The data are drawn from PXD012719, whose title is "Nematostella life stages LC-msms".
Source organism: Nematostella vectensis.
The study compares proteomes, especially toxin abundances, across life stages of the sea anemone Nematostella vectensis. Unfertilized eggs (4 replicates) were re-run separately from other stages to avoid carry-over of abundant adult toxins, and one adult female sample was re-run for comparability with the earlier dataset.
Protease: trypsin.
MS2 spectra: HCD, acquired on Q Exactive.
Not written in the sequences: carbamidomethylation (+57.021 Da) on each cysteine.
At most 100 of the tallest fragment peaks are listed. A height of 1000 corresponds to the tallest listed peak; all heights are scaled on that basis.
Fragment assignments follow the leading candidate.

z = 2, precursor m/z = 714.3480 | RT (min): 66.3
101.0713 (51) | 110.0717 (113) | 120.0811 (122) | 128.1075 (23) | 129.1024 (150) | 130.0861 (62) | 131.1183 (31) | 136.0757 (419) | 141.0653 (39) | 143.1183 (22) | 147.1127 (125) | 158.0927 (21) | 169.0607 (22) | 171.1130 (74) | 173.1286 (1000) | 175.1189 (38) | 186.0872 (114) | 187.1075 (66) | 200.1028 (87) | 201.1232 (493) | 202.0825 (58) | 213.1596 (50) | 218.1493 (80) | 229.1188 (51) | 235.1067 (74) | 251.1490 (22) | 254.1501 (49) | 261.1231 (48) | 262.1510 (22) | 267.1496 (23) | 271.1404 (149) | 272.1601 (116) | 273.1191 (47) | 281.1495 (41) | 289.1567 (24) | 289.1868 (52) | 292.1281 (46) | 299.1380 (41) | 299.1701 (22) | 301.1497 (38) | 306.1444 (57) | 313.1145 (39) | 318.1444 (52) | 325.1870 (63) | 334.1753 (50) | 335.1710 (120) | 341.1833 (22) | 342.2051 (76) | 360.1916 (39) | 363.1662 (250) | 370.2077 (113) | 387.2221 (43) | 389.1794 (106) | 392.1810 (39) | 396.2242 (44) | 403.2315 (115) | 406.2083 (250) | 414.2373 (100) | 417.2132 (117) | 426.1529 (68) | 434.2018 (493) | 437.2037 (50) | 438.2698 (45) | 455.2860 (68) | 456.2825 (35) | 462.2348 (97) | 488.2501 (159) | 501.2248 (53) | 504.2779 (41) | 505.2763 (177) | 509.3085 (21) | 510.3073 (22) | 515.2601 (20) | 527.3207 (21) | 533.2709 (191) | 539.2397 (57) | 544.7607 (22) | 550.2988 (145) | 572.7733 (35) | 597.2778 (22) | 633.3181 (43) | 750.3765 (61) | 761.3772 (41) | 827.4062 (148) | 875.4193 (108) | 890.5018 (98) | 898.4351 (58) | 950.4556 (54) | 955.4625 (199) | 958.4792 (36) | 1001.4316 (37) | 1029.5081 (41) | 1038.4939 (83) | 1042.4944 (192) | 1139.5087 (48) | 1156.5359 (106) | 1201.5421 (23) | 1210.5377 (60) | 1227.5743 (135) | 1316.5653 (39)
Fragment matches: 147.1127: y1, 218.1493: y2, 289.1868: y3, 403.2315: y4, 550.2988: y5, 827.4062: y7, 898.4351: y8, 955.4625: y9, 1042.4944: y10, 1156.5359: y11, 1227.5743: y12, 201.1232: b2, 272.1601: b3, 1139.5087: b11, 1210.5377: b12, 129.1024: y1-18, 130.0861: y1-17, 533.2709: y5-17, 254.1501: b3-18, 173.1286: a2, 158.0927: internal AN-28, 186.0872: internal AN, 202.0825: internal NS, 273.1191: internal ANS, 299.1701: internal IAN, 120.0811: Imm-F, 136.0757: Imm-Y
Suggested sequence: SIANSGANYFNAAK (prob. 99%)
PTMs: none; Calculated mass: 1426.6841 Da; Precursor mass error: -1.9 ppm; Explained intensity: 47%; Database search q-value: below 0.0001; Neutral mass: 1426.681 Da; Residues whose order the peaks leave open: S1-I2, N8-Y9